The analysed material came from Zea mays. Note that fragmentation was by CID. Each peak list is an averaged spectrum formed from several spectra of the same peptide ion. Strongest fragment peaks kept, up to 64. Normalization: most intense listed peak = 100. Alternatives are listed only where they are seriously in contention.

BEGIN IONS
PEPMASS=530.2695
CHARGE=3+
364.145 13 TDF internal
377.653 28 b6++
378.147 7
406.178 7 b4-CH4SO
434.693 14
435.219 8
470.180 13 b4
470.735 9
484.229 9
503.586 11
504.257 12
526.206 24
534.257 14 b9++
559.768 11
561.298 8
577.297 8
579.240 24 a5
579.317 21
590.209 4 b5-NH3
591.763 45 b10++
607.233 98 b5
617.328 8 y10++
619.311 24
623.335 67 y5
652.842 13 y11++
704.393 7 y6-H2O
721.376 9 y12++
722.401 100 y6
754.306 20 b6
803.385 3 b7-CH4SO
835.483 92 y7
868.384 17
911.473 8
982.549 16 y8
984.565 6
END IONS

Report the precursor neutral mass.
1587.787 Da, found by subtracting 1.00728 from the m/z and multiplying the difference by 3.

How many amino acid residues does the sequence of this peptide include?
13 residues.

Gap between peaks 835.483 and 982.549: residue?
gap=147.066; residue=phenylalanine (F); residue mass=147.068

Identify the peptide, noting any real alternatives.
M[+15.9949]HANHFLVTDFLK
How sure: almost certain